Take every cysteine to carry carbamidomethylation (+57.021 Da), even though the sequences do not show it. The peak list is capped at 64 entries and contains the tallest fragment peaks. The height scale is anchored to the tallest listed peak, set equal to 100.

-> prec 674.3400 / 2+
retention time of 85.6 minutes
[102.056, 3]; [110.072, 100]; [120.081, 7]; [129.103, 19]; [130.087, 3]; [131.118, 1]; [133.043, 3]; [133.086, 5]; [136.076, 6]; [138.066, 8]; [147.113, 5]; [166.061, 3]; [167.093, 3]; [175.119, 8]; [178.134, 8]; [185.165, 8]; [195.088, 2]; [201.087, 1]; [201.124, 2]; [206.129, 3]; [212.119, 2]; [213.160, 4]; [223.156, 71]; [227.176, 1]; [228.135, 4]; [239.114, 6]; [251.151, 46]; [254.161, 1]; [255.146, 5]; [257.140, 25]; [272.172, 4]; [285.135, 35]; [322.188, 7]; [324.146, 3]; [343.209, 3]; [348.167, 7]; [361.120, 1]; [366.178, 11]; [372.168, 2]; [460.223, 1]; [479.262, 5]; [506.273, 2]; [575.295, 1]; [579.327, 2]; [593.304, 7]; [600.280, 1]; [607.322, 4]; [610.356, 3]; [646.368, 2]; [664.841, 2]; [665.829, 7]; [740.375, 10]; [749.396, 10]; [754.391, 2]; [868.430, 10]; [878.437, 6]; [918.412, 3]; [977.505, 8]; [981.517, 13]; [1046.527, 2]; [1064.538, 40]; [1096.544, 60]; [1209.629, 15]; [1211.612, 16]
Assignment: HIDLQFSYAPR picked at isotope +1 [0.90]
Molecular formula: C62H91N17O17 | Monoisotopic mass: 1345.6779 Da | Backbone bonds with an ion: 10 of 10 | Observed mass: 1346.665 Da (M+1 peak) | Residues the ladder does not order: none
What each peak is: [(110.072, "Imm-H"), (120.081, "Imm-F"), (136.076, "Imm-Y"), (175.119, "y1"), (223.156, "a2"), (251.151, "b2"), (254.161, "y2-H2O"), (255.146, "y2-NH3"), (272.172, "y2"), (343.209, "y3"), (348.167, "b3-H2O"), (366.178, "b3"), (479.262, "b4"), (506.273, "y4"), (575.295, "y5-H2O"), (579.327, "a5"), (593.304, "y5"), (607.322, "b5"), (664.841, "precursor-H2O 2+"), (740.375, "y6"), (754.391, "b6"), (868.430, "y7"), (981.517, "y8"), (1096.544, "y9"), (1209.629, "y10")]

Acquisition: The origin of the sample is Homo sapiens. Sample details: strain: K562; material: cytoplasmic fraction; extract: total protein; method: nanoLC-MS/MS Q Exactive Plus, data-dependent. For digestion, trypsin was used. These are HCD spectra.